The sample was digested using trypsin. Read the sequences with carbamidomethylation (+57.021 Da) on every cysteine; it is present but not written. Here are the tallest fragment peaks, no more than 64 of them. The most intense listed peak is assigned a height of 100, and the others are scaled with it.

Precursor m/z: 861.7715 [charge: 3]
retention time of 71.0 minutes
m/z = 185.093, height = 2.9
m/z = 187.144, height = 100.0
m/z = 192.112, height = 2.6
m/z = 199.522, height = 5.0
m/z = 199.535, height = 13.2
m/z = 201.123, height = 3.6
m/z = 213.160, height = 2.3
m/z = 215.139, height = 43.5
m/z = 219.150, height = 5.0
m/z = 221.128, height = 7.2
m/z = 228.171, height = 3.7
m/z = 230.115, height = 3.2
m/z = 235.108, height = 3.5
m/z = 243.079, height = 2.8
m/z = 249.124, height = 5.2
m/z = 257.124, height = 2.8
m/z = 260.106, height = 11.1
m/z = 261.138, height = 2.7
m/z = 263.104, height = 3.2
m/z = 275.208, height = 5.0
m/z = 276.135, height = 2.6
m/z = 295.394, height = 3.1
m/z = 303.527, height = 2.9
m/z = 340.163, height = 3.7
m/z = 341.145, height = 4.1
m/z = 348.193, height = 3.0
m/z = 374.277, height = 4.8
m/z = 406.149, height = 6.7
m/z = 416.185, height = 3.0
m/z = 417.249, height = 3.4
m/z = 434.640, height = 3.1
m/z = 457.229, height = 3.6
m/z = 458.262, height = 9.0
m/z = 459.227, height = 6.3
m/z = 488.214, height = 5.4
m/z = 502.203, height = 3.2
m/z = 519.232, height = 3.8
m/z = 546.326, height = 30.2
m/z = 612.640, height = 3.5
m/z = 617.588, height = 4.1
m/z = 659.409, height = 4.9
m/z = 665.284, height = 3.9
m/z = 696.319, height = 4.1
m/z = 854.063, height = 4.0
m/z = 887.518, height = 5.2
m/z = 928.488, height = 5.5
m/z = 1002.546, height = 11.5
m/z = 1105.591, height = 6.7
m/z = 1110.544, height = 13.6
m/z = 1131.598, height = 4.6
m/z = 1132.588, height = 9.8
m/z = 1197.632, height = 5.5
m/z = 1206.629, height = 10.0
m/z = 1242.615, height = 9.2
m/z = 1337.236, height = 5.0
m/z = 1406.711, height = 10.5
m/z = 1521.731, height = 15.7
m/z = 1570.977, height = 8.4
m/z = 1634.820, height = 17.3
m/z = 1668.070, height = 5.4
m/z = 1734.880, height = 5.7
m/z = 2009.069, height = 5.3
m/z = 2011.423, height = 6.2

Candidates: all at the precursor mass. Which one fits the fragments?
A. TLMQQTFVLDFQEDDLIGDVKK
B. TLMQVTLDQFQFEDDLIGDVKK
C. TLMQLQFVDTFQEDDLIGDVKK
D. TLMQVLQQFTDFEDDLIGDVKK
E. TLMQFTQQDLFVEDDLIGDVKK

A

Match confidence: firm
Peaks accounted for:
ion	m/z
a2	187.144
int(VL)	213.160
b2	215.139
int(TF-CO)	221.128
int(VK)	228.171
int(QT)	230.115
int(DF-CO)	235.108
int(TF)	249.124
int(QQ)	257.124
int(MQ)	260.106
int(DF)	263.104
y2	275.208
int(FQ)	276.135
int(TFV)	348.193
y3	374.277
int(DDLI)	457.229
y5	546.326
y6	659.409
y8	887.518
y9	1002.546
y10	1131.598
y11-NH3	1242.615
y12	1406.711
y13	1521.731
y14	1634.820